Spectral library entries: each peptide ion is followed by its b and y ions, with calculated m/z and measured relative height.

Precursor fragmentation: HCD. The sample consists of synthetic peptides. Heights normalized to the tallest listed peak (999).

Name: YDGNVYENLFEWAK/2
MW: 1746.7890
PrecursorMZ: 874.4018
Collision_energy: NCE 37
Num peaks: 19
147.113 356 y1
218.150 543 y2
279.098 999 b2
336.119 376 b3
404.229 985 y3
450.162 387 b4
533.272 499 y4
549.230 187 b5
600.290 8 y9++
680.340 396 y5
712.294 16 b6
793.424 131 y6
841.336 9 b7
907.467 173 y7
1036.510 186 y8
1199.573 288 y9
1298.642 40 y10
1469.706 17 y12
1584.733 9 y13

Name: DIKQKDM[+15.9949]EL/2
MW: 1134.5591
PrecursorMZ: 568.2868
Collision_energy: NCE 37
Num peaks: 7
132.102 978 y1
229.118 578 b2
454.231 590 y7++
485.272 365 b4
651.302 790 y5
779.360 957 y6
907.455 999 y7

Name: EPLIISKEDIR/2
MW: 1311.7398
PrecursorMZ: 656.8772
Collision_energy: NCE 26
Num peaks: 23
175.119 37 y1
227.103 19 b2
288.203 999 y2
340.187 75 b3
374.203 6 y6++
403.230 20 y3
430.745 30 y7++
453.271 97 b4
487.287 56 y8++
532.273 60 y4
543.830 59 y9++
566.355 48 b5
592.356 197 y10++
653.387 8 b6
660.367 80 y5
747.400 379 y6
781.482 13 b7
860.484 479 y7
910.524 7 b8
973.568 127 y8
1025.551 325 b9
1086.652 67 y9
1138.635 5 b10

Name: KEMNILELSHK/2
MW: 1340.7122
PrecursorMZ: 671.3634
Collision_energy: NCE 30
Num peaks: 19
147.113 861 y1
258.145 172 b2
284.172 401 y2
371.204 433 y3
389.185 174 b3
484.288 399 y4
598.311 121 b10++
607.316 533 y10++
613.330 347 y5
616.312 129 b5
726.414 971 y6
839.499 335 y7
858.439 173 b7
953.541 396 y8
971.523 190 b8
1058.555 312 b9
1084.582 999 y9
1195.614 357 b10
1213.625 710 y10

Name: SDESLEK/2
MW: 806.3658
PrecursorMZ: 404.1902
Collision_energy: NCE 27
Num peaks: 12
147.113 215 y1
203.066 572 b2
276.155 227 y2
303.161 2 y5++
332.109 81 b3
360.674 9 y6++
389.239 140 y3
419.141 25 b4
476.271 515 y4
532.225 6 b5
605.314 999 y5
720.341 507 y6

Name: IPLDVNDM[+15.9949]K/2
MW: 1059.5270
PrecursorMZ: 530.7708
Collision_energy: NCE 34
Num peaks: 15
147.113 67 y1
211.144 350 b2
294.148 349 y2
324.228 16 b3
409.175 59 y3
425.702 15 y7++
439.255 35 b4
474.229 999 y8++
523.218 134 y4
538.324 9 b5
622.286 164 y5
737.313 589 y6
767.393 50 b7
850.398 424 y7
947.450 226 y8

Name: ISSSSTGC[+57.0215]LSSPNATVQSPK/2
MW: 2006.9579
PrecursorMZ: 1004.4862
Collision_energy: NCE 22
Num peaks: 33
244.166 267 y2
331.198 317 y3
375.187 20 b4
459.256 245 y4
462.219 43 b5
558.325 135 y5
563.267 71 b6
620.289 48 b7
659.372 161 y6
723.356 28 y14++
730.409 45 y7
773.880 53 y15++
780.319 142 b8
817.396 142 y16++
860.912 177 y17++
893.403 287 b9
904.428 323 y18++
941.505 999 y9
947.944 135 y19++
980.435 240 b10
1028.537 703 y10
1067.467 170 b11
1115.569 854 y11
1228.653 331 y12
1349.600 67 b14
1388.684 166 y13
1445.705 320 y14
1450.648 35 b15
1546.753 143 y15
1549.716 63 b16
1633.785 32 y16
1677.775 98 b17
1764.807 70 b18

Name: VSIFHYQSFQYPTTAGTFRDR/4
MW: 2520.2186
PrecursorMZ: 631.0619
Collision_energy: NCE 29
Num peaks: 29
175.119 73 y1
187.108 77 b2
374.528 138 y10+++
428.883 28 y11+++
462.238 34 y8++
481.740 15 b8++
512.762 103 y9++
555.274 28 b9++
561.289 999 y10++
584.319 38 b5
593.315 29 y4
619.304 65 b10++
642.820 393 y11++
692.329 118 y17+++
700.835 20 b11++
706.849 222 y12++
741.352 96 y18+++
747.382 46 b6
751.385 33 y6
779.047 100 y19+++
780.384 84 y13++
808.057 205 y20+++
823.900 56 y14++
875.441 53 b7
887.929 33 y15++
962.473 59 b8
969.461 92 y16++
1109.542 33 b9
1237.600 50 b10